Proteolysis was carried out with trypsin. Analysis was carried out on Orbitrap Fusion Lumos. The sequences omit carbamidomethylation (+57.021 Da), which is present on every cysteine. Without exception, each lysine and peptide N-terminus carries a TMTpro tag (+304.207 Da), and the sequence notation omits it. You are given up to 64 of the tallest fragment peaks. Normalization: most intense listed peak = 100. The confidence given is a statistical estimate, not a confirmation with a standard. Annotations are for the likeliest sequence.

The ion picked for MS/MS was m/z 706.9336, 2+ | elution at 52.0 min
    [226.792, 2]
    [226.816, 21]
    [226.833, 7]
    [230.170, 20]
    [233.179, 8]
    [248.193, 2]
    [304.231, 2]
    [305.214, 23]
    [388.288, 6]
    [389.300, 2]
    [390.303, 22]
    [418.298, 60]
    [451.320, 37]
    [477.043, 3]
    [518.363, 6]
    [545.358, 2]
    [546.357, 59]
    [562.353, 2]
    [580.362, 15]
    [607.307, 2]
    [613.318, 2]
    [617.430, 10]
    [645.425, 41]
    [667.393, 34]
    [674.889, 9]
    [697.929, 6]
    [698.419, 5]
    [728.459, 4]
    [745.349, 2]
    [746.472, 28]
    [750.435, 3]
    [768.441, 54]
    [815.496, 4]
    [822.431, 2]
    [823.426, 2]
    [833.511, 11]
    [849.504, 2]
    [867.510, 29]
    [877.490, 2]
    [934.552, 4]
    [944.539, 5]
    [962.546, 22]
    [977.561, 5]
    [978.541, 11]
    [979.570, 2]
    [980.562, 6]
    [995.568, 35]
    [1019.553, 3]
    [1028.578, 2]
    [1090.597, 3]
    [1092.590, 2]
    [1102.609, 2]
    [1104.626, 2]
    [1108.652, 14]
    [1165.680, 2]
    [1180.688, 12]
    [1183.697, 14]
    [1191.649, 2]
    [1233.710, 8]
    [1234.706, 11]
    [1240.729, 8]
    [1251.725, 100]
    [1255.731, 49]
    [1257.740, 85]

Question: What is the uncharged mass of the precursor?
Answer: 1411.853 Da, found by subtracting 1.00728 from the m/z and multiplying the difference by 2.

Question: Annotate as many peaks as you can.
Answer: intact tag (305.214), a1 (390.303), b1 (418.298), y1 (451.320), a2 (518.363), b2 (546.357), y2-H2O (562.353), y2 (580.362), a3 (617.430), b3 (645.425), y3 (667.393), precursor-H2O^2 (697.929), precursor-NH3^2 (698.419), b4-H2O (728.459), b4 (746.472), y4-H2O (750.435), y4 (768.441), b5-H2O (815.496), b5 (833.511), y5-H2O (849.504), y5 (867.510), a6 (934.552), b6-H2O (944.539), b6 (962.546), y6-H2O (977.561), y6-NH3 (978.541), y6 (995.568)

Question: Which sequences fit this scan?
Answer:
* LQVTSEK, almost certain

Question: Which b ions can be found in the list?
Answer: b1, b2, b3, b4, b5 and b6.

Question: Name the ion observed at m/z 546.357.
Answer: m/z 546.357 = b2; the first 2 residues (LQ), charge 1+.

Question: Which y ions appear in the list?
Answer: y1, y2, y3, y4, y5 and y6.